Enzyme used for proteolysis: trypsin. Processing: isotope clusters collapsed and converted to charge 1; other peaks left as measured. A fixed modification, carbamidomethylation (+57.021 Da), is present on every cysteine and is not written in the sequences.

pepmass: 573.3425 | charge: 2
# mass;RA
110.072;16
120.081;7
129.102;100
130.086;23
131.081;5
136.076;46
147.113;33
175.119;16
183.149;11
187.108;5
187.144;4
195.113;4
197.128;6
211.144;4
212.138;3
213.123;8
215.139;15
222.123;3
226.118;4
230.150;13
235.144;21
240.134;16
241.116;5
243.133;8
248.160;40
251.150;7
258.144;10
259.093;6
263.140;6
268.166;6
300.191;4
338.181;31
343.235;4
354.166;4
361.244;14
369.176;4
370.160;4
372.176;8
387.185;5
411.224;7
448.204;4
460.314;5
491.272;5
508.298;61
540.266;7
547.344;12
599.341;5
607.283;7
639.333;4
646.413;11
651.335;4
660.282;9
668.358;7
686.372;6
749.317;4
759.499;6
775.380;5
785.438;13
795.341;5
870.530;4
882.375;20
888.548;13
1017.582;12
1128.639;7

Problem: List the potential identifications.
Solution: {"KEEIVSVITK": "99%"}

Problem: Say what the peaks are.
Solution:
m/z 129.102: y1-H2O
m/z 248.160: y2
m/z 147.113: y1
m/z 130.086: y1-NH3
m/z 240.134: b2-H2O
m/z 361.244: y3
m/z 785.438: b7
m/z 230.150: a2
m/z 888.548: y8
m/z 1017.582: y9
m/z 547.344: y5
m/z 646.413: y6
m/z 258.144: b2
m/z 372.176: EEI internal
m/z 668.358: b6-H2O
m/z 759.499: y7
m/z 686.372: b6
m/z 241.116: b2-NH3
m/z 387.185: b3
m/z 599.341: b5
m/z 460.314: y4
m/z 354.166: EEI-H2O internal
m/z 370.160: b3-NH3
m/z 300.191: IVS internal
m/z 343.235: y3-H2O
m/z 369.176: b3-H2O
m/z 870.530: y8-H2O